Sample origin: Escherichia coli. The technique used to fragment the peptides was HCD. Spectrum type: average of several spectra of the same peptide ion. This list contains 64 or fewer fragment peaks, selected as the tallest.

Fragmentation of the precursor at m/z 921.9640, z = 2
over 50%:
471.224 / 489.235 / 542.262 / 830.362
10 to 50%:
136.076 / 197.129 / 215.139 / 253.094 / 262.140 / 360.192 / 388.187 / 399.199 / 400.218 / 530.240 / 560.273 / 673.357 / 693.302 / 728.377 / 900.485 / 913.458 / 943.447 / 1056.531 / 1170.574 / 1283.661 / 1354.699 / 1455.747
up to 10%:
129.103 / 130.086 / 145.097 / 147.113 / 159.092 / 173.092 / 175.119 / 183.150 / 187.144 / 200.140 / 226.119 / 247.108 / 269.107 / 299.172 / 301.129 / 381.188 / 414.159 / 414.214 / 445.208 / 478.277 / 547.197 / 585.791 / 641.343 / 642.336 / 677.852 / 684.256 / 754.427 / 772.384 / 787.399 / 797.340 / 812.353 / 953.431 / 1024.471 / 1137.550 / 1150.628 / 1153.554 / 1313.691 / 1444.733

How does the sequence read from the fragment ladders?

In neutral form, the 2+ precursor at m/z 921.9640 has a mass of 1841.913 Da.

y series, C-terminal end first, starting from the mass of water plus a proton (19.018):
y1 147.113: +128.095 = K
y2 262.140: +115.027 = D
y3 399.199: +137.059 = H
y4 530.240: +131.041 = M
y5 693.302: +163.062 = Y
y6 830.362: +137.060 = H
y7 943.447: +113.085 = L/I
y8 1056.531: +113.084 = L/I
y9 1170.574: +114.043 = N
y10 1283.661: +113.087 = L/I
y11 1354.699: +71.038 = A
y12 1455.747: +101.048 = T
Beyond the last y ion, up to the whole peptide (MH+): 387.17 = a gap of unknown composition

In the b series, reading runs from the N-terminus and begins at a proton (1.007):
b(n) 388.187: +387.180 = a gap of unknown composition
b(n) 489.235: +101.048 = T
b(n) 560.273: +71.038 = A
b(n) 673.357: +113.084 = L/I
b(n) 787.399: +114.042 = N
b(n) 900.485: +113.086 = L/I
b(n) 1150.628: +250.143 = a gap consistent with H + L/I
b(n) 1313.691: +163.063 = Y
b(n) 1444.733: +131.042 = M
Remaining mass between the last b ion and MH+ - H2O: 380.18 = a gap of unknown composition

These steps get as far as [387.180 Da]TALNLLHYMHDK, leaving the gaps open. Mass does not tell L from I, so L stands for either.

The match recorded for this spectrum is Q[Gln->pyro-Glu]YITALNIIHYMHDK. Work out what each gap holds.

- Q[Gln->pyro-Glu]YI: calculated 387.179, observed 387.180
Whole peptide: calculated 1841.913 Da, measured 1841.913.

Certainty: 0.99
Labelled peaks:
* 129.10 = y1-H2O
* 130.09 = y1-NH3
* 136.08 = immonium Y
* 145.10 = int. TA-CO
* 147.11 = y1
* 173.09 = int. TA
* 187.14 = int. IT-CO
* 197.13 = int. IT-H2O
* 215.14 = int. IT
* 247.11 = a2
* 253.09 = int. HD
* 262.14 = y2
* 269.11 = int. MH
* 299.17 = int. ALN
* 301.13 = int. HY
* 360.19 = a3
* 381.19 = y3-H2O
* 388.19 = b3
* 399.20 = y3
* 400.22 = int. TALN
* 414.21 = int. IHY
* 471.22 = b4-H2O
* 478.28 = int. NIIH
* 489.24 = b4
* 530.24 = y4
* 542.26 = b5-H2O
* 547.20 = int. YMHD
* 560.27 = b5
* 585.79 = y9++
* 642.34 = y10++
* 673.36 = b6
* 677.85 = y11++
* 693.30 = y5
* 728.38 = y12++
* 787.40 = b7
* 812.35 = y6-H2O
* 830.36 = y6
* 900.49 = b8
* 913.46 = precursor-NH3++
* 943.45 = y7
* 1056.53 = y8
* 1150.63 = b10
* 1153.55 = y9-NH3
* 1170.57 = y9
* 1283.66 = y10
* 1313.69 = b11
* 1354.70 = y11
* 1444.73 = b12
* 1455.75 = y12